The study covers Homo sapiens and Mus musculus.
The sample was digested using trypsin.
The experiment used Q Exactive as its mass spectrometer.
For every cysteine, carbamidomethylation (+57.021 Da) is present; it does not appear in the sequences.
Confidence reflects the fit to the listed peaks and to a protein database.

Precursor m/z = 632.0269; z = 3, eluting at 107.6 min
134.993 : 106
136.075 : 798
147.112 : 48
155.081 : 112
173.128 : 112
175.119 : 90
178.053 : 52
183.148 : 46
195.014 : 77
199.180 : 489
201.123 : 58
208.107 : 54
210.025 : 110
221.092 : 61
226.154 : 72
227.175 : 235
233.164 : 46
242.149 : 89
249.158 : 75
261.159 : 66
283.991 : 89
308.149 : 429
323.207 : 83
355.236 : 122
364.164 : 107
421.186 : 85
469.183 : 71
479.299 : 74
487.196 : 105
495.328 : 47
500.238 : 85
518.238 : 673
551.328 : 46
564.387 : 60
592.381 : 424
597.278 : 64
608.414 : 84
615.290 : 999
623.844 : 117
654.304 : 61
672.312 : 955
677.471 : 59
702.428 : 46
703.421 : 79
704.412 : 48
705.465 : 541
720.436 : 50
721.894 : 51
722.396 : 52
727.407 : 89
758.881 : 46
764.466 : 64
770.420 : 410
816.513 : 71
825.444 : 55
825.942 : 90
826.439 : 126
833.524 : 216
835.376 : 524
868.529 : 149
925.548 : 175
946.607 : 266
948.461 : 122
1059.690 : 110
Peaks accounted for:
  147.112 y1 +K
  364.164 y3 +CG
  421.186 y4 +G
  518.238 y5 +P
  615.290 y6 +P
  308.149 y6²⁺
  672.312 y7 +G
  835.376 y8 +Y
  948.461 y9 +L
  721.894 y14²⁺
  770.420 y15²⁺ +P
  227.175 b2 +LL
  355.236 b3 +Q
  833.524 b8
  946.607 b9 +L
  1059.690 b10 +L
  825.942 y16-NH3²⁺
  199.180 a2
  155.081 int GP
  221.092 int YG
  226.154 int PK
  242.149 int LQ
  323.207 int PPK
  469.183 int PPGCG
  479.299 int PPKGV
  495.328 int PKGVL
  592.381 int PPKGVL
  608.414 int PKGVLL
  136.075 immonium Y
  722.396 y14²⁺ 13C
  826.439 y16-NH3²⁺ 13C
Peptide: LLQPPKGVLLYGPPGCGK (almost certain)
Modified residues: only the fixed ones
Theoretical neutral mass: 1893.0546 Da
Bond coverage: 12 of 17
Neutral mass: 1893.059 Da
Residues the ladder does not order: P5-V8, C16-G17